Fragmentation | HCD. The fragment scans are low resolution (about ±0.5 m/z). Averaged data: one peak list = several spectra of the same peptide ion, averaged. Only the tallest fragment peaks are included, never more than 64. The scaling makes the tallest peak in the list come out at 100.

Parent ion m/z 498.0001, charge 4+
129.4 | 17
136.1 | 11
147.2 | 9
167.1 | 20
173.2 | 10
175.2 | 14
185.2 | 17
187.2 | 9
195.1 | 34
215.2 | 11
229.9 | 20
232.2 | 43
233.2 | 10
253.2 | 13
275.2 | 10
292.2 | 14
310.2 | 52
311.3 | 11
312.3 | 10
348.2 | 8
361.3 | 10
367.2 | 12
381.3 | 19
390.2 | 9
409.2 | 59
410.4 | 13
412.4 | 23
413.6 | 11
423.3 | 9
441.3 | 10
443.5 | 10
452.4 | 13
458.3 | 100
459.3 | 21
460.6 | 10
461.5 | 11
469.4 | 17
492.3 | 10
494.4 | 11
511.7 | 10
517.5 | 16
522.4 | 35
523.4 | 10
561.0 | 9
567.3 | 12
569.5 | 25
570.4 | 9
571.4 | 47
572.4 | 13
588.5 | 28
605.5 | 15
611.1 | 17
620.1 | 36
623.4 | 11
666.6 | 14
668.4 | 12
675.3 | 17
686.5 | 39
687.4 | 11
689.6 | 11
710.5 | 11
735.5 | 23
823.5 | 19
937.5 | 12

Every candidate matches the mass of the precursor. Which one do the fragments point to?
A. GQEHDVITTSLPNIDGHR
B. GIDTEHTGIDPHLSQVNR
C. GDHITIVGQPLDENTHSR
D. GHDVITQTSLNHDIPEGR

D
b and y ions matched to peaks: 9 for A, 6 for B, 10 for C and 24 for D.

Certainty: 99%
Peak labels:
| m/z | ion |
|---|---|
| 175.2 | y1 |
| 195.1 | b2 |
| 215.2 | y2-NH3 |
| 229.9 | y4++ |
| 232.2 | y2 |
| 292.2 | b3-H2O |
| 310.2 | b3 |
| 361.3 | y3 |
| 381.3 | a4 |
| 409.2 | b4 |
| 410.4 | b4 M+1 |
| 441.3 | y4-NH3 |
| 458.3 | y4 |
| 459.3 | y4 M+1 |
| 469.4 | y8++ |
| 494.4 | a5 |
| 522.4 | b5 |
| 523.4 | b5 M+1 |
| 569.5 | y10++ |
| 571.4 | y5 |
| 572.4 | y5 M+1 |
| 620.1 | y11++ |
| 623.4 | b6 |
| 668.4 | y6-H2O |
| 686.5 | y6 |
| 687.4 | y6 M+1 |
| 823.5 | y7 |
| 937.5 | y8 |